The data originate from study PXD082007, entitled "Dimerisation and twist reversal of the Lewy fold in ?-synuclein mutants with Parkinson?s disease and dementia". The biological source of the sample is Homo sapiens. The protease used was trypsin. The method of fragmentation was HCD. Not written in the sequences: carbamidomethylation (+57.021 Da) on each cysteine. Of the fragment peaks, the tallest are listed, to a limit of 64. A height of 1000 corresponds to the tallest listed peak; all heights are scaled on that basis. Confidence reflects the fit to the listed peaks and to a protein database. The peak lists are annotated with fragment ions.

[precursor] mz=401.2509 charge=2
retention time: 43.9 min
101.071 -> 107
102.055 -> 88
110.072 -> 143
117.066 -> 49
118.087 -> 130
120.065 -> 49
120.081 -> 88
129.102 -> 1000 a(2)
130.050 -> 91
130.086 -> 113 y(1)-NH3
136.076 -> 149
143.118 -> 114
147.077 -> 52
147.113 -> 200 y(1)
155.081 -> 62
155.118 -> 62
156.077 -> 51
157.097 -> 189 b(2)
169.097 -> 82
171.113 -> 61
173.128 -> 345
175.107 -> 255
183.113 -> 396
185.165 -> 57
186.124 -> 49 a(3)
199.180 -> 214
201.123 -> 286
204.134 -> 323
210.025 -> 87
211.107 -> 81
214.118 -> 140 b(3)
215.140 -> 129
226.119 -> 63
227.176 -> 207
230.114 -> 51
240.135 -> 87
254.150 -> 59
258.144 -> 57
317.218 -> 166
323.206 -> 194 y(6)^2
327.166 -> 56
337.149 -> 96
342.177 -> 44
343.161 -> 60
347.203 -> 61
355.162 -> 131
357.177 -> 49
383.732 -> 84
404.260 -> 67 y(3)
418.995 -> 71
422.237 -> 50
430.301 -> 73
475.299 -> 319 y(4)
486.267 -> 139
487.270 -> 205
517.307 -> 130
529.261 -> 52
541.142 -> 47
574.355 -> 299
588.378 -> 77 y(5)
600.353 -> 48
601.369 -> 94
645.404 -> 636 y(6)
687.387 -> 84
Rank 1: GVGLATRK
Posterior probability: 98%
Modified residues: none | Error: +0.5 ppm | Explained intensity: 33% | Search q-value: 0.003 | Protein: Myelin P2 protein (PMP2, P02689) | Position in protein: 25-32 | Neutral mass: 800.487 Da | Cleavage: one end was not made by the enzyme | Residues the ladder does not order: G1-V2, T6-R7